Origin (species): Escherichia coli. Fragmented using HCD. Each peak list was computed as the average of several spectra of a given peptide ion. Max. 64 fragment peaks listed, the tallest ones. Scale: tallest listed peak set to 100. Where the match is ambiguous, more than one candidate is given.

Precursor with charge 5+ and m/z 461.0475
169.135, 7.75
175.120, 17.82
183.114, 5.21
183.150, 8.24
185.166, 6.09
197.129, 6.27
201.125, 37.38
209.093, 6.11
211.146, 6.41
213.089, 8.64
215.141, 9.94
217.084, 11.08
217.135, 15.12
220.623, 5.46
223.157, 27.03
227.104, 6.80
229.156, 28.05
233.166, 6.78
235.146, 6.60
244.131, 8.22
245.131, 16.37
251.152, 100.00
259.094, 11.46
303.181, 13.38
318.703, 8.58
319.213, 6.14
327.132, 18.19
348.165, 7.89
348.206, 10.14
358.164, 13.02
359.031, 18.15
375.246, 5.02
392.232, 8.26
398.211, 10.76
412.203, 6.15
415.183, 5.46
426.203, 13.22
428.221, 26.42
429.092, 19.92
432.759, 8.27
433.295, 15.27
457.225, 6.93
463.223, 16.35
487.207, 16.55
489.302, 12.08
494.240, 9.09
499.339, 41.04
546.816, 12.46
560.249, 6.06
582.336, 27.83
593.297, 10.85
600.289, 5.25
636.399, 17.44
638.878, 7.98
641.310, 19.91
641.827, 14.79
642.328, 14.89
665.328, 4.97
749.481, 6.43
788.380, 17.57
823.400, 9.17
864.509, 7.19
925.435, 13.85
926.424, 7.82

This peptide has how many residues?
Length: 20 residues.

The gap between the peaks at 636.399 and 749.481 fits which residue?
It works out to 113.082, which fits leucine or isoleucine (L/I) (residue mass 113.084).

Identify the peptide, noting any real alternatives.
1. DLEEIPDNVIADLDIHPVKR - 0.99

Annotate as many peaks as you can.
175.12 (y1); 201.13 (a2); 318.70 (y5++); 327.13 (internal PDN); 348.21 (internal IHP); 358.16 (b3); 375.25 (y6++); 415.18 (internal ADLD); 426.20 (internal PDNV); 432.76 (y7++); 457.23 (internal DLDI); 487.21 (b4); 489.30 (y8++); 499.34 (y4); 546.82 (y9++); 582.34 (y10++); 600.29 (b5); 636.40 (y5); 638.88 (y11++); 749.48 (y6); 864.51 (y7); 926.42 (b8)

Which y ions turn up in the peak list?
y1, y4, y5, y6, y7, y8, y9, y10 and y11.

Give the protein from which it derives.
Lon protease (lon, P0A9M0), residues 743 to 762.

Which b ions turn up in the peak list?
b3, b4, b5 and b8.